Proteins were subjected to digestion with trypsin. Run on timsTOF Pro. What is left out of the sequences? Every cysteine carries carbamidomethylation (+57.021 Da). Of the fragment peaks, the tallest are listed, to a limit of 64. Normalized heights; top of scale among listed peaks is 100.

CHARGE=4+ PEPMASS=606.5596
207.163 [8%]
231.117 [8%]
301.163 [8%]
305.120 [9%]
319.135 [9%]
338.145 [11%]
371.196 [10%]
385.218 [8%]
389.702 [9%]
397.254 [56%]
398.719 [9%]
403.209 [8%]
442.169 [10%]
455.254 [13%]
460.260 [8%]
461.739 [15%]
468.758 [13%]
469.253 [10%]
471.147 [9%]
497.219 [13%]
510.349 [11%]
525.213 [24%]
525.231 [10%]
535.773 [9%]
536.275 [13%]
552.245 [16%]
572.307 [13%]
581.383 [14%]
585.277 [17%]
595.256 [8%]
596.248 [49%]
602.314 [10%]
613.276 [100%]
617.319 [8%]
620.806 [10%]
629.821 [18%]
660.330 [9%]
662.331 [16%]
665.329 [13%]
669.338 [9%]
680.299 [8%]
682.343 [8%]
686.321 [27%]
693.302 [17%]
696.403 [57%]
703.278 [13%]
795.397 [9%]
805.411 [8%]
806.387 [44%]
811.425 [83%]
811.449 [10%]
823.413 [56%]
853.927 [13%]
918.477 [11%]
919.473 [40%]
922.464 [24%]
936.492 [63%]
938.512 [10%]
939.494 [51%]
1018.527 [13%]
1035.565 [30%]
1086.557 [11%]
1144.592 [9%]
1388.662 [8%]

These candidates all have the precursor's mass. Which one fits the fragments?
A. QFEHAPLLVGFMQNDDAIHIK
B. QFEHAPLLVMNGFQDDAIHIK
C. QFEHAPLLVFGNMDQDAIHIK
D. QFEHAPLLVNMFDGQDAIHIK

QFEHAPLLVMNGFQDDAIHIK, listed as B.

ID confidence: 0.99
Interpreted peaks: 397.254 (y3); 510.349 (y4); 581.383 (y5); 696.403 (y6); 811.425 (y7); 939.494 (y8); 1086.557 (y9); 1388.662 (y12); 613.276 (b5); 823.413 (b7); 936.492 (b8); 468.758 (b8^2); 1035.565 (b9); 669.338 (b12^2); 922.464 (y8-NH3); 461.739 (y8-NH3^2); 620.806 (y11-NH3^2); 686.321 (y12-NH3^2); 525.213 (b4-NH3); 595.256 (b5-H2O); 596.248 (b5-NH3); 693.302 (b6-NH3); 805.411 (b7-H2O); 806.387 (b7-NH3); 403.209 (b7-H2O^2); 918.477 (b8-H2O); 919.473 (b8-NH3); 1018.527 (b9-NH3); 660.330 (b12-H2O^2); 585.277 (a5); 602.314 (p-NH3^4); 231.117 (int VM); 338.145 (int EHA)